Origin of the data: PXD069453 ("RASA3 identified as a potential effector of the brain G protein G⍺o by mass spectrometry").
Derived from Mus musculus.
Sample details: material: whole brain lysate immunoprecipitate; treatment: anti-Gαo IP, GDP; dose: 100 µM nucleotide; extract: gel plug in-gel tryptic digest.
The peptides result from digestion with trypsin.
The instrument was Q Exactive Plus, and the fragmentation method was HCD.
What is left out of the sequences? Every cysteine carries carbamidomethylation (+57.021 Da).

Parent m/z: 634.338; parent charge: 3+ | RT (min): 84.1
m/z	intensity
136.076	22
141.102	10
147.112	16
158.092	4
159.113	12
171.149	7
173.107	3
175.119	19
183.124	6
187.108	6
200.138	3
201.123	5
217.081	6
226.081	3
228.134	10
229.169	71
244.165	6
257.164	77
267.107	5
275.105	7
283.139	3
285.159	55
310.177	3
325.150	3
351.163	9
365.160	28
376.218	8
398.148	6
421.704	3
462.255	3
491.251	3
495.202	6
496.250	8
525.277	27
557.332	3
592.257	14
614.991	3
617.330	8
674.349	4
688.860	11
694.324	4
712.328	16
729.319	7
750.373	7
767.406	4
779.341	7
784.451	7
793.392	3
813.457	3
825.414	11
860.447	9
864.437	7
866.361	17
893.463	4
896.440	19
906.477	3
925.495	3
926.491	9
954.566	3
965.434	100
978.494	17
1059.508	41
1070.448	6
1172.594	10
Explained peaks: 175.12 (y1 +R) | 617.33 (y5) | 978.49 (y8 +PTY) | 688.86 (y11++ +IER) | 183.12 (b1 +[Delta:H(2)C(2)]-R) | 525.28 (b4 +NLD) | 767.41 (b6 +IE) | 462.26 (b7++ +R) | 750.37 (b12++) | 158.09 (y1-NH3) | 864.44 (y7-NH3) | 906.48 (b7-NH3) | 136.08 (imm(Y))
Proposed sequence: [Delta:H(2)C(2)]-RNLDIERPTYTNLNR - more likely than not, 80%